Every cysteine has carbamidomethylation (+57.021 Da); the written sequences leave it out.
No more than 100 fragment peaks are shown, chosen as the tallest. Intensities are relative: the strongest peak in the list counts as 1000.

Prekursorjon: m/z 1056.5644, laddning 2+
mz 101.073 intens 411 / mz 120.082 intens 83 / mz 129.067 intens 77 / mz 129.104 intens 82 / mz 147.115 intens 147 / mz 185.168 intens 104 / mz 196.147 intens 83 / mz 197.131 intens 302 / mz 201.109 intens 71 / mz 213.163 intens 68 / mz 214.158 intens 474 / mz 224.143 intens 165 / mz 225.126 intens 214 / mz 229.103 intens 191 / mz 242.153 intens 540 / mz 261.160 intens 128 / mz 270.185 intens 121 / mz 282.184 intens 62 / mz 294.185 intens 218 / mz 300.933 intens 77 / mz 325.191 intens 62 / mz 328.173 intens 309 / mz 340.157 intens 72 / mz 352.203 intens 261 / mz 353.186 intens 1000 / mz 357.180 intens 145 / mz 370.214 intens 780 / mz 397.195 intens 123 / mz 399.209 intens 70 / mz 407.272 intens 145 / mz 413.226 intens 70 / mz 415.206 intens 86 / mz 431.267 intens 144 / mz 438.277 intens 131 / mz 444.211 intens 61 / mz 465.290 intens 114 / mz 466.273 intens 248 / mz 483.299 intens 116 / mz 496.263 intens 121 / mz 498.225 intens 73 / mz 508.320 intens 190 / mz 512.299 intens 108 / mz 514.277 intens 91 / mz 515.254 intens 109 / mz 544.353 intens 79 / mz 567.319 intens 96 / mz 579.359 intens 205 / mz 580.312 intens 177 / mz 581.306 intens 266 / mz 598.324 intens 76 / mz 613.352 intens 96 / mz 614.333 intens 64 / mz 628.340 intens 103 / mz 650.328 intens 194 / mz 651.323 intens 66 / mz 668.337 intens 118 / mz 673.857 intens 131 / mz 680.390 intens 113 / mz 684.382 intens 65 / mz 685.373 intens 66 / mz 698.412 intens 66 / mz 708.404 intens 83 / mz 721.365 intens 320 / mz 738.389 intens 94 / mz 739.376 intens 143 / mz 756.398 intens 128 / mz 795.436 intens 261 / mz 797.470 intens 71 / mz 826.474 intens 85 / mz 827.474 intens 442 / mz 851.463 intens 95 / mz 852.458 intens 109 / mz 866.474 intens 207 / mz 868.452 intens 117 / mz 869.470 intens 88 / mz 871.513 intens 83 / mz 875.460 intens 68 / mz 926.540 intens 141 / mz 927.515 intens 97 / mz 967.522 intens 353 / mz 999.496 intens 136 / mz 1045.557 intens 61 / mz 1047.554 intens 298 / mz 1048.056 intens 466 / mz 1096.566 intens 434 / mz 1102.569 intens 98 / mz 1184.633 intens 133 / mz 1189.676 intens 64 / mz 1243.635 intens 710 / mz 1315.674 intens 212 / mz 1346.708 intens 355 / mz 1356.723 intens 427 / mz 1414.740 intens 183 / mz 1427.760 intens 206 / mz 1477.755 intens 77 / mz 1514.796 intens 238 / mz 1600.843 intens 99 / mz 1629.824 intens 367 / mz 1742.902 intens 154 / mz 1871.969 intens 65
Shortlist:
1) QLQIDSALFETASEATLFK, confident
Formula: C95H150N22O32; Theoretical neutral mass: 2111.0787 Da; Mass error: +16.8 ppm; Share of listed intensity explained: 60%; Bonds covered: 17 of 18; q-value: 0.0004; Taxon: Carnobacterium divergens; Order not fixed by the main ion series: Q1-L2
Peaks accounted for: 101.073 (a1), 120.082 (immonium F), 129.104 (y1-18), 147.115 (y1), 214.158 (a2), 224.143 (b2-18), 225.126 (b2-17), 242.153 (b2), 294.185 (y2), 352.203 (b3-18), 353.186 (b3-17), 357.180 (int(QID)), 370.214 (b3), 407.272 (y3), 465.290 (b4-18), 466.273 (b4-17), 483.299 (b4), 508.320 (y4), 579.359 (y5), 580.312 (b5-18), 581.306 (b5-17), 598.324 (b5), 668.337 (b6-17), 708.404 (y6), 738.389 (b7-18), 739.376 (b7-17), 756.398 (b7), 795.436 (y7), 852.458 (b8-17), 866.474 (y8), 967.522 (y9), 1047.554 (precursor-18^2+), 1048.056 (precursor-17^2+), 1096.566 (y10), 1243.635 (y11), 1356.723 (y12), 1427.760 (y13), 1514.796 (y14), 1629.824 (y15), 1742.902 (y16)

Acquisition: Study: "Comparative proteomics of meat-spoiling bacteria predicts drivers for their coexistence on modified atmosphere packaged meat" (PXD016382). Sample conditions: material: bacterial cells; medium: meat simulation medium; time: exponential growth phase. Cleaved with trypsin. Peptides were fragmented with HCD and the spectra were recorded on Q Exactive HF-X.